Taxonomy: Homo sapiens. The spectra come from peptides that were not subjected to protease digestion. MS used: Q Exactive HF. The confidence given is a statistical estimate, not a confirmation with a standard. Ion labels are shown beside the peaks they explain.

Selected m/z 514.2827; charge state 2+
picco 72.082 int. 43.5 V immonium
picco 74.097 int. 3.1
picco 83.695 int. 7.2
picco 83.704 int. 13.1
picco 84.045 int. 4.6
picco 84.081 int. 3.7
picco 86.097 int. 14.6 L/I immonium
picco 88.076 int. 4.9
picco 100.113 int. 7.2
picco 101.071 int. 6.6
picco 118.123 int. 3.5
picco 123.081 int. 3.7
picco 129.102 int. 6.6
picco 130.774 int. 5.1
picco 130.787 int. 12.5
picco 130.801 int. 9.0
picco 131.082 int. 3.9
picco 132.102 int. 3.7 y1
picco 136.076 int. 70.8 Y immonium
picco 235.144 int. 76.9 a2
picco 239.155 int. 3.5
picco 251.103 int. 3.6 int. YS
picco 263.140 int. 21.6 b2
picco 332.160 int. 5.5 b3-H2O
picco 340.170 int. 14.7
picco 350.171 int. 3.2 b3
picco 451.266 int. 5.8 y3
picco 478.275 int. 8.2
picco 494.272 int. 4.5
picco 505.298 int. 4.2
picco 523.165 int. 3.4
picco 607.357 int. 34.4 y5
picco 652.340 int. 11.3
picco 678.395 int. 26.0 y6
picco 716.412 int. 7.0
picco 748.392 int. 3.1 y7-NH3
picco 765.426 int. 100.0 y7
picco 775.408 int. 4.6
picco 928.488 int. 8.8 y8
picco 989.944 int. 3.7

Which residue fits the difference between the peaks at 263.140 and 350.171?
The distance between the peaks is 87.031, which fits the residue mass of serine (S), 87.032.

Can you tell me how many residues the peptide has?
9 amino acid residues.

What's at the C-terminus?
It is leucine or isoleucine (L/I).

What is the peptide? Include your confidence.
VYSAGVYRL - secure

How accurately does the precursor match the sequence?
That is an error of +1.0 ppm, since the calculated m/z is 514.2822.

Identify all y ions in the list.
y1, y3, y5, y6, y7 and y8.

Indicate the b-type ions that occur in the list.
b2 and b3.